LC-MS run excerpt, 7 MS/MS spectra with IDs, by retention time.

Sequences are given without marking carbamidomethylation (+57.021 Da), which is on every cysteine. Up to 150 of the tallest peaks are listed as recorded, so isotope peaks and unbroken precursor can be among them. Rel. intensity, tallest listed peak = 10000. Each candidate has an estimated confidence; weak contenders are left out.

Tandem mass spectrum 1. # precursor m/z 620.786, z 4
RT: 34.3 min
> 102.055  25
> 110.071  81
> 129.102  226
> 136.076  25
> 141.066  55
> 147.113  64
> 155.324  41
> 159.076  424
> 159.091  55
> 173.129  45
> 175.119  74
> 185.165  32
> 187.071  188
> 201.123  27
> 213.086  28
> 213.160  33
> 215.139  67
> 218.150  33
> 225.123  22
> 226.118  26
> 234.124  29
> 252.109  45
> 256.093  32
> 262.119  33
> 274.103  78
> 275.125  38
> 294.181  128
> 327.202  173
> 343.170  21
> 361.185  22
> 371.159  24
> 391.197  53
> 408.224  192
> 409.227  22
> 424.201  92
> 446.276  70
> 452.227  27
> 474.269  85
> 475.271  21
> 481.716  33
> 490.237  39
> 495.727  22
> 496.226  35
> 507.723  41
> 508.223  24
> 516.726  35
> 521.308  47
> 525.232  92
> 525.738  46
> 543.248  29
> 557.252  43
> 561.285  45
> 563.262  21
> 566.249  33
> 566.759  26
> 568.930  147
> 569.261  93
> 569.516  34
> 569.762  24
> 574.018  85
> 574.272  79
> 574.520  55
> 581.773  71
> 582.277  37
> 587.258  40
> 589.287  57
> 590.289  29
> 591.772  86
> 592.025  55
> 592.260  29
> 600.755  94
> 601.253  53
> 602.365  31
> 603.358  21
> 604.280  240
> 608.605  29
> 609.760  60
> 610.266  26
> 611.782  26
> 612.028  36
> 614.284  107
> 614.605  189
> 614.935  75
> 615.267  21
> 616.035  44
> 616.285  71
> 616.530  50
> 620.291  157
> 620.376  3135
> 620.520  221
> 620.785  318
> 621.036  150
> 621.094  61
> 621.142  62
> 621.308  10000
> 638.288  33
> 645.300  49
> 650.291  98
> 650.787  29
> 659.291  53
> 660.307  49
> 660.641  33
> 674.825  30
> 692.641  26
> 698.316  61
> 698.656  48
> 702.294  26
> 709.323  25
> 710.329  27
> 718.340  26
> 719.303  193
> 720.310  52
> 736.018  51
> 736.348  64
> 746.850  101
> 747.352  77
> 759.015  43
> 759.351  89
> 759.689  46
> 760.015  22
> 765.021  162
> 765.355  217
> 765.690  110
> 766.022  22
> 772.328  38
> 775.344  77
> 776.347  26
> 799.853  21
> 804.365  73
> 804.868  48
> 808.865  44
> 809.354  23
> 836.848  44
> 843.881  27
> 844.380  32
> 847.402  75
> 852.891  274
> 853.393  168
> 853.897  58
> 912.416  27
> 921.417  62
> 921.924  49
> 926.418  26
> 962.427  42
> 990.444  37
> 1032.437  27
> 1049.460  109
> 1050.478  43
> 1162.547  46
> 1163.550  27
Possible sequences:
* DASLNHHPDGSSVLSDKDNNNSR with an M+1 precursor [99%]
Calculated mass: 2478.1120 Da
Residues the ladder does not order: D1-A2, N20-S22
Fragment assignments:
imm H 110.071
a2 159.076
int. SL-CO 173.129
y1 175.119
int. VL-CO 185.165
b2 187.071
int. SL 201.123
int. PD 213.086
int. VL 213.160
int. NH 252.109
b3-H2O 256.093
b3 274.103
int. HH 275.125
y7++ 424.201
int. SLNH 452.227
y8++ 481.716
y4 490.237
y9++ 525.232
y9++ isotope 525.738
b11++ 566.249
y16+++ 568.930
y16+++ isotope 569.261
y21++++ 574.018
y21++++ isotope 574.272
y21++++ 2nd isotope 574.520
y10++ 581.773
y10++ isotope 582.277
b12-H2O++ 600.755
b12-H2O++ isotope 601.253
y5 604.280
b12++ 609.760
b12++ isotope 610.266
parent-H2O++++ 616.035
parent-H2O++++ isotope 616.285
parent-H2O++++ 2nd isotope 616.530
b6 638.288
b13-H2O++ 650.291
b13-H2O++ isotope 650.787
b13++ 659.291
y18+++ 660.307
y18+++ isotope 660.641
y12++ 674.825
y19+++ 698.316
y19+++ isotope 698.656
y13++ 718.340
y6 719.303
y6 isotope 720.310
y20+++ 736.018
y20+++ isotope 736.348
y14++ 746.850
a7 747.352
b15++ 759.351
y21+++ 765.021
y21+++ isotope 765.355
y21+++ 2nd isotope 765.690
y21+++ 3rd isotope 766.022
b7 775.344
b7 isotope 776.347
y15++ 804.365
y15++ isotope 804.868
y16-H2O++ 843.881
y16-NH3++ 844.380
y7 847.402
y16++ 852.891
y16++ isotope 853.393
y16++ 2nd isotope 853.897
y17-H2O++ 912.416
y17++ 921.417
y17++ isotope 921.924
y8 962.427
y9-NH3 1032.437
y9 1049.460
y10 1162.547
y10 isotope 1163.550

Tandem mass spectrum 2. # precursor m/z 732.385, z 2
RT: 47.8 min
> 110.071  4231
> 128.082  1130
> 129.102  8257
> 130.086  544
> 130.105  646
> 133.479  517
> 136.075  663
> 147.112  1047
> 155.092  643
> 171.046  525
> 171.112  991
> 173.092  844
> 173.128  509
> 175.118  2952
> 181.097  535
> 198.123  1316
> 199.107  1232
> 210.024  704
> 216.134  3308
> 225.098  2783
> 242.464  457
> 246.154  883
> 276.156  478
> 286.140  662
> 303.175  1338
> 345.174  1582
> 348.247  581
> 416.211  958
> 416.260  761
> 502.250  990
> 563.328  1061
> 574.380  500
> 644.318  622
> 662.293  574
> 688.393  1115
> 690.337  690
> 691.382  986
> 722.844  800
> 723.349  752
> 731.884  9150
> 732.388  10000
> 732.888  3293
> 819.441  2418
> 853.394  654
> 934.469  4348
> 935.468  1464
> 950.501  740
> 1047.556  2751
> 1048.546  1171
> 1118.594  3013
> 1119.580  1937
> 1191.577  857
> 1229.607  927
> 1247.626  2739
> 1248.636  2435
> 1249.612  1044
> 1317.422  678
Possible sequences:
* SKEALDQQFIQR with an M+1 precursor [99%]
Calculated mass: 1461.7576 Da
Residues the ladder does not order: S1-K2
Fragment assignments:
y1 175.118
b2-H2O 198.123
b2-NH3 199.107
b2 216.134
y2 303.175
b3 345.174
b4 416.211
y3 416.260
y4 563.328
b6 644.318
y5 691.382
parent++ 731.884
parent++ isotope 732.388
parent++ 2nd isotope 732.888
y6 819.441
y7 934.469
y7 isotope 935.468
y8 1047.556
y9 1118.594
y10-H2O 1229.607
y10 1247.626
y10 isotope 1248.636

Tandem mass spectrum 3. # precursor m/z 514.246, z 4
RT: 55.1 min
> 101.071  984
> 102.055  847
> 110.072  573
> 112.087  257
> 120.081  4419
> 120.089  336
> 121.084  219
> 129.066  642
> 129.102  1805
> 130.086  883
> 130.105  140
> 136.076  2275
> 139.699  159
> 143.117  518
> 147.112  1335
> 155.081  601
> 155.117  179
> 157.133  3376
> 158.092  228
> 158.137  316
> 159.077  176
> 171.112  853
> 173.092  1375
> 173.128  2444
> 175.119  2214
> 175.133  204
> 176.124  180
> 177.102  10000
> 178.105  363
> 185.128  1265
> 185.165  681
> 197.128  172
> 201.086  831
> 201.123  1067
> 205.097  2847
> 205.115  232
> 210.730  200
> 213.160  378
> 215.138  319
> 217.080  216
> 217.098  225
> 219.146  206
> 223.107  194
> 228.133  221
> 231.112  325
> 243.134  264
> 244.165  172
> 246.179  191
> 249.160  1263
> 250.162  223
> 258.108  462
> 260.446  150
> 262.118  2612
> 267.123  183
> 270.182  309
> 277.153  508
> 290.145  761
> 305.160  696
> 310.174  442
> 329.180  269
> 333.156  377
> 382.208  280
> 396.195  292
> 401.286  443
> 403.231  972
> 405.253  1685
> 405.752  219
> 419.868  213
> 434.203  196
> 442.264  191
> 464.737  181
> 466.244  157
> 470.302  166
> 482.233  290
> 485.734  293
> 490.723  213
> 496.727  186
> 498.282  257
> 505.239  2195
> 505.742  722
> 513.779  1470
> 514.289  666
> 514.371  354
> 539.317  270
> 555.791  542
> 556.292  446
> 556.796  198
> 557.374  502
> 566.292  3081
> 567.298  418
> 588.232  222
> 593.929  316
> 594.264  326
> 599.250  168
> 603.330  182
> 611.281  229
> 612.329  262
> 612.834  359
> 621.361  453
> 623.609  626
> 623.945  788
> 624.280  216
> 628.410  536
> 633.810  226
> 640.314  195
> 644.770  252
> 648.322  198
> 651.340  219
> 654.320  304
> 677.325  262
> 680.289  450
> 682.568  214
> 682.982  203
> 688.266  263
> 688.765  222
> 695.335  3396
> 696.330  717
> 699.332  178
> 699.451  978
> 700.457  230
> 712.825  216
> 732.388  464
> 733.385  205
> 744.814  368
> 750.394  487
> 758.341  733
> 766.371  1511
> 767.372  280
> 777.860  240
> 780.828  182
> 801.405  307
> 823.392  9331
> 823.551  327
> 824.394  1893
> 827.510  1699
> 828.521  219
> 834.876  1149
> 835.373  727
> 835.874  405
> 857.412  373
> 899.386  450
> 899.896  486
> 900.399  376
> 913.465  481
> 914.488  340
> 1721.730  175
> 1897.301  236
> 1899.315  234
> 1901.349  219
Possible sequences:
* ALAEDEERFNSHCLAYK with an M+1 precursor [85%]
Calculated mass: 2051.9371 Da
Residues the ladder does not order: A1-L2, D5-E6, R8-F9, N10-S11, C13-A15
Fragment assignments:
imm E 102.055
imm H 110.072
imm R-NH3 112.087
imm F 120.081
imm F isotope 121.084
y1-H2O 129.102
y1-NH3 130.086
y1-H2O isotope 130.105
imm Y 136.076
y1 147.112
a2 157.133
a2 isotope 158.137
b2 185.128
y2 310.174
y6++ 396.195
y8++ 496.727
y15+++ 623.609
y15+++ isotope 623.945
y15+++ 2nd isotope 624.280
y10++ 648.322
y5 654.320
y11++ 712.825
y13++ 834.876
y13++ isotope 835.373
y13++ 2nd isotope 835.874
y14++ 899.386

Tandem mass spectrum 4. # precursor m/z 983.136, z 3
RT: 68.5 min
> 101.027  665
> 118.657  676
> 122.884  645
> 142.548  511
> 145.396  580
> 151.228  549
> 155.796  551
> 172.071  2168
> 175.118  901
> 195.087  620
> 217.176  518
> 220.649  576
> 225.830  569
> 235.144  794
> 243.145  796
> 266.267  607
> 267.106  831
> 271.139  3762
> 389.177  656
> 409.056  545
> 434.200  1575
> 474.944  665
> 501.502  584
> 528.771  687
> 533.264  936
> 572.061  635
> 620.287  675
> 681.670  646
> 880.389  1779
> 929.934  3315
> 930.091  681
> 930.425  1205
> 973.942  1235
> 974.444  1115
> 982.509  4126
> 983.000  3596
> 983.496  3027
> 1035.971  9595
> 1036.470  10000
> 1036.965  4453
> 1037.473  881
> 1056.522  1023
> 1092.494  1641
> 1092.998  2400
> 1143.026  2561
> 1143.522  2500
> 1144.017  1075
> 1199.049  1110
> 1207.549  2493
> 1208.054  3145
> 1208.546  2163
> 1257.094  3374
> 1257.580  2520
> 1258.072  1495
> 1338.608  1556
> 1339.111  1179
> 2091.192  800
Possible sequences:
* GNVYVETLPDVGHCPHDDRPELAAER with an M+1 precursor [90%]
Calculated mass: 2945.3726 Da
Residues the ladder does not order: G1-N2, P9-D10, G12-D17, D18-E25
Fragment assignments:
b2 172.071
y1 175.118
int. GH 195.087
a3 243.145
b3 271.139
b4 434.200
y9++ 528.771
b5 533.264
y15++ 880.389
y16++ 929.934
y18++ 1035.971
y18++ isotope 1036.470
y18++ 2nd isotope 1036.965
y18++ 3rd isotope 1037.473
y9 1056.522
y19++ 1092.494
y19++ isotope 1092.998
y20++ 1143.026
y20++ isotope 1143.522
y20++ 2nd isotope 1144.017
y21-NH3++ 1199.049
y21++ 1207.549
y21++ isotope 1208.054
y21++ 2nd isotope 1208.546
y22++ 1257.094
y23++ 1338.608
y23++ isotope 1339.111

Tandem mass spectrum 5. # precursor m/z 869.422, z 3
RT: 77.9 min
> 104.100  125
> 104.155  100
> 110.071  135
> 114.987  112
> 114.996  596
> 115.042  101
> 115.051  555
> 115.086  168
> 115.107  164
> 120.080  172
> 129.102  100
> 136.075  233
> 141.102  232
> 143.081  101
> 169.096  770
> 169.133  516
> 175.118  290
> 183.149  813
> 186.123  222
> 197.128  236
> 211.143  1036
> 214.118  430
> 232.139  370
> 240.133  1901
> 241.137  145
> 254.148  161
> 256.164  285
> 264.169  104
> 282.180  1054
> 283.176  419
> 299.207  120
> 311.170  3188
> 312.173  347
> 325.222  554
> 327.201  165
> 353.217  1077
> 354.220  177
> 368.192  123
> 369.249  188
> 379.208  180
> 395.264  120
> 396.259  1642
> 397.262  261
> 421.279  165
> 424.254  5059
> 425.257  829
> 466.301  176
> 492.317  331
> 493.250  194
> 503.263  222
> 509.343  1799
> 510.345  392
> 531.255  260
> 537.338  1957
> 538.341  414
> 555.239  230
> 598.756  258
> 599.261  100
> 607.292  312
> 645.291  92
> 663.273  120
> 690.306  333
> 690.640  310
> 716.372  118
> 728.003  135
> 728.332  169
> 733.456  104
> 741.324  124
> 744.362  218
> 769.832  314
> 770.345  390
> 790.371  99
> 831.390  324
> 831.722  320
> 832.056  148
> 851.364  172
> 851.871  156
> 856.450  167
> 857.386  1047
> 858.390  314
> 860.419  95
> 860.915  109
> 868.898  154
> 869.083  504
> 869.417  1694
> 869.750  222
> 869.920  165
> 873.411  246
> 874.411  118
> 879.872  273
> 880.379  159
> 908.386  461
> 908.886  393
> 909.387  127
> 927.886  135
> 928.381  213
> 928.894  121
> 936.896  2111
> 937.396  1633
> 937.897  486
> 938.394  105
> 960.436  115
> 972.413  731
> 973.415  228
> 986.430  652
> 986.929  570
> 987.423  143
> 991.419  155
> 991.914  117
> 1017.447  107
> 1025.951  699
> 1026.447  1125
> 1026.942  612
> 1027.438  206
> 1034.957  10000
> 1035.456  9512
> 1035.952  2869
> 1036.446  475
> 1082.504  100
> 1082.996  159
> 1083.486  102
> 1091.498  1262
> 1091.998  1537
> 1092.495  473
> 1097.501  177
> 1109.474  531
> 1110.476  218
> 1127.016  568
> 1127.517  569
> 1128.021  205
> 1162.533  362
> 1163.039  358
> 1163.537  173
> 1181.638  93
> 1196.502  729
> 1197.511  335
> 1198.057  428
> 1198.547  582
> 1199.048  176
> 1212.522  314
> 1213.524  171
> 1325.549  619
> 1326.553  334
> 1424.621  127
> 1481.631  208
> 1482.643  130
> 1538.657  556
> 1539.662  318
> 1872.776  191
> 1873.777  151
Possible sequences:
* LPAAALPVGGGYGGVESHDSYNNFGR with an M+1 precursor [99%]
Calculated mass: 2604.2357 Da
Residues the ladder does not order: S20-Y21
Fragment assignments:
imm H 110.071
int. GG 115.051
int. AA-CO 115.086
imm F 120.080
imm Y 136.075
int. PA-CO 141.102
int. AA 143.081
int. PA 169.096
int. PV-CO 169.133
y1 175.118
a2 183.149
int. PV 197.128
b2 211.143
int. AAA 214.118
y2 232.139
int. PAA 240.133
int. PAA isotope 241.137
int. PVG 254.148
int. AAL 256.164
b3-H2O 264.169
b3 282.180
int. PAAA 311.170
int. PAAA isotope 312.173
a4 325.222
int. AAAL 327.201
b4 353.217
b4 isotope 354.220
int. PVGGG 368.192
y3 379.208
a5 396.259
a5 isotope 397.262
b5 424.254
b5 isotope 425.257
y4 493.250
a6 509.343
a6 isotope 510.345
int. PVGGGY 531.255
b6 537.338
b6 isotope 538.341
y9++ 555.239
y10++ 598.756
y10++ isotope 599.261
y5 607.292
y11++ 663.273
b8 733.456
y13++ 741.324
y14++ 769.832
y25+++ 831.390
y25+++ isotope 831.722
y25+++ 2nd isotope 832.056
y15++ 851.364
y15++ isotope 851.871
y7 857.386
y7 isotope 858.390
parent+++ 869.083
parent+++ isotope 869.417
parent+++ 2nd isotope 869.750
y16++ 879.872
y16++ isotope 880.379
y17++ 908.386
y17++ isotope 908.886
y17++ 2nd isotope 909.387
y18-H2O++ 927.886
y18-NH3++ 928.381
y18++ 936.896
y18++ isotope 937.396
y18++ 2nd isotope 937.897
y18++ 3rd isotope 938.394
y8 972.413
y8 isotope 973.415
y19++ 986.430
y19++ isotope 986.929
y19++ 2nd isotope 987.423
y20-H2O++ 1025.951
y20-NH3++ 1026.447
y20-NH3++ isotope 1026.942
y20-NH3++ 2nd isotope 1027.438
y20++ 1034.957
y20++ isotope 1035.456
y20++ 2nd isotope 1035.952
y20++ 3rd isotope 1036.446
y21++ 1091.498
y21++ isotope 1091.998
y21++ 2nd isotope 1092.495
y9 1109.474
y9 isotope 1110.476
y22++ 1127.016
y22++ isotope 1127.517
y22++ 2nd isotope 1128.021
y23++ 1162.533
y23++ isotope 1163.039
y23++ 2nd isotope 1163.537
b14 1181.638
y10 1196.502
y10 isotope 1197.511
y24++ 1198.057
y11 1325.549
y11 isotope 1326.553
y12 1424.621
y13 1481.631
y13 isotope 1482.643
y14 1538.657
y14 isotope 1539.662
y18 1872.776
y18 isotope 1873.777

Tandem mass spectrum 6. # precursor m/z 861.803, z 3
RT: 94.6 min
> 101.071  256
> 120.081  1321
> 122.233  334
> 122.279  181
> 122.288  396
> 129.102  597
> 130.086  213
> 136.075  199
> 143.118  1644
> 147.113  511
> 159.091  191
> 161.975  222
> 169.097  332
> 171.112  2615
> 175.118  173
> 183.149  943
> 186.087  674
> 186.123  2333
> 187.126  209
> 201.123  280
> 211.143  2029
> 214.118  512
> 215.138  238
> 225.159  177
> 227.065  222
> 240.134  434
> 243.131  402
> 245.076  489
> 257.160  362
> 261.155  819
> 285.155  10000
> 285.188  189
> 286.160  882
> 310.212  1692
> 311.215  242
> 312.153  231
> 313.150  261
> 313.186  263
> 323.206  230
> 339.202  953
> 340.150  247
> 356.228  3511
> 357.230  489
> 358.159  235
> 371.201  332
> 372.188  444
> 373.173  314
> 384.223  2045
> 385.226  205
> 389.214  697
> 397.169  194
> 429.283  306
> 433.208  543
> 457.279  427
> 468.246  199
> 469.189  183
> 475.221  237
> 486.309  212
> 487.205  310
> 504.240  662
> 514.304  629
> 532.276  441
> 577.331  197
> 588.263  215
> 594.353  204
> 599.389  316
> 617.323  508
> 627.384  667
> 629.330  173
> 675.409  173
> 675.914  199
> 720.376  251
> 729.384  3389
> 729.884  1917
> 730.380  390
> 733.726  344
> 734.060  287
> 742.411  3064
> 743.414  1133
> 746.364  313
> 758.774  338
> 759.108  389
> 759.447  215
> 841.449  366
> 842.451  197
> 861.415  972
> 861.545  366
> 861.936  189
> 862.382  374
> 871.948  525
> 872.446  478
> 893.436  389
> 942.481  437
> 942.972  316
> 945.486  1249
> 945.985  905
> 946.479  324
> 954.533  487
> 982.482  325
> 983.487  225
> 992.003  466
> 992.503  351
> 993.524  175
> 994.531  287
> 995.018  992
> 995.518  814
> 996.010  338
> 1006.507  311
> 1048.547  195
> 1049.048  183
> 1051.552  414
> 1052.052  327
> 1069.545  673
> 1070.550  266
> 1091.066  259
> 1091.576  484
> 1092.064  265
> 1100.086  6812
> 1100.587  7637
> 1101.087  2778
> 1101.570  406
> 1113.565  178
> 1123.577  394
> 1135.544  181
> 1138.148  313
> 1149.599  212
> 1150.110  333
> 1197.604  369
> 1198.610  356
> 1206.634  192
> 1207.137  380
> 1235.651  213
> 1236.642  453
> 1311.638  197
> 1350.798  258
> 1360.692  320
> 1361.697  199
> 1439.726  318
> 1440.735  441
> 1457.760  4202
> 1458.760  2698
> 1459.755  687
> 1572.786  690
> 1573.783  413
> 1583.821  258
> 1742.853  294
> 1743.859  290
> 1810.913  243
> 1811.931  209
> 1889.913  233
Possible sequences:
* VANVPLVFGIDPPKELFEIDQNK with an M+1 precursor [99%]
Calculated mass: 2581.3792 Da
Residues the ladder does not order: V1-A2, G9-I10, P12-L16
Fragment assignments:
imm Q 101.071
imm F 120.081
y1-H2O 129.102
y1-NH3 130.086
a2 143.118
y1 147.113
b2 171.112
int. PL-CO 183.149
int. AN 186.087
int. NV-CO 186.123
int. NV-CO isotope 187.126
int. PL 211.143
int. NV 214.118
a3 257.160
y2 261.155
b3 285.155
b3 isotope 286.160
int. VPL 310.212
int. VPL isotope 311.215
int. PPK 323.206
int. EID-H2O 340.150
a4 356.228
a4 isotope 357.230
int. EID 358.159
y3-H2O 371.201
y3-NH3 372.188
b4 384.223
b4 isotope 385.226
y3 389.214
int. FGID 433.208
int. PLVF 457.279
y4 504.240
int. PLVFG 514.304
b6-NH3 577.331
y5 617.323
int. PLVFGI 627.384
y12-H2O++ 720.376
y12++ 729.384
y12++ isotope 729.884
y12++ 2nd isotope 730.380
y6 746.364
y15++ 871.948
y15++ isotope 872.446
y7 893.436
y16++ 945.486
y16++ isotope 945.985
y16++ 2nd isotope 946.479
y17++ 995.018
y17++ isotope 995.518
y18++ 1051.552
y18++ isotope 1052.052
y19-NH3++ 1091.576
y19++ 1100.086
y19++ isotope 1100.587
y19++ 2nd isotope 1101.087
y21++ 1206.634
y21++ isotope 1207.137
y12-NH3 1440.735
y12 1457.760
y12 isotope 1458.760
y12 2nd isotope 1459.755
y13 1572.786
y13 isotope 1573.783

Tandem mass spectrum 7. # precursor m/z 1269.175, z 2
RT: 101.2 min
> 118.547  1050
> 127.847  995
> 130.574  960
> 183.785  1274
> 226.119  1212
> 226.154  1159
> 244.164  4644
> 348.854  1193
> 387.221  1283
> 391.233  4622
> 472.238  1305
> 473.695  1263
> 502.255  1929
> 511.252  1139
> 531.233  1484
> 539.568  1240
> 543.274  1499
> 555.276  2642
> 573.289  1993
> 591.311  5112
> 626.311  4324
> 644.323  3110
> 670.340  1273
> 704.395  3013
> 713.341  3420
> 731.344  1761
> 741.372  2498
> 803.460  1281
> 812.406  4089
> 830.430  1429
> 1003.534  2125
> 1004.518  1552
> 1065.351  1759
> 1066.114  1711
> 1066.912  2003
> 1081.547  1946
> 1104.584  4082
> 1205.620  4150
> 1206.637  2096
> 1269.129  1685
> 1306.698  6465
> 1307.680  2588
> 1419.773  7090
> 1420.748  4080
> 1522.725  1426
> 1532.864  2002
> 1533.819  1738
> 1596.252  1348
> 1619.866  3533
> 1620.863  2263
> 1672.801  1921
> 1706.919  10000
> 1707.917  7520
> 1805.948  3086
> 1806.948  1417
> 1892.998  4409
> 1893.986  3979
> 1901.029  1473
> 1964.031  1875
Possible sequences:
* TALTDAASVSSLLTTTEAVIAEFPK with an M+1 precursor [99%]
Calculated mass: 2535.3320 Da
Residues the ladder does not order: T1-T4, E17-A18, A21-E22, P24-K25
Fragment assignments:
y2-H2O 226.154
y2 244.164
b4 387.221
y3 391.233
b5 502.255
b6-H2O 555.276
b6 573.289
y5 591.311
b7-H2O 626.311
b7 644.323
y6 704.395
b8-H2O 713.341
b8 731.344
y7 803.460
b9-H2O 812.406
b9 830.430
y9 1003.534
y10 1104.584
y11 1205.620
y12 1306.698
y13 1419.773
y14 1532.864
b16 1533.819
y15 1619.866
y15 isotope 1620.863
y16 1706.919
y16 isotope 1707.917
y17 1805.948
y17 isotope 1806.948
y18 1892.998
y18 isotope 1893.986
y19 1964.031

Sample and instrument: Sample from Marchantia polymorpha. Experimental condition: run type: fraction series; material: thallus with rhizoids; pooled conditions: Tak-1, Tak-2, Mpfer-1, Mpmri-1; extract: strong cation exchange fractionation; fraction: SCX fraction 8. Proteins were proteolysed with trypsin. These are HCD spectra acquired on Q Exactive Plus.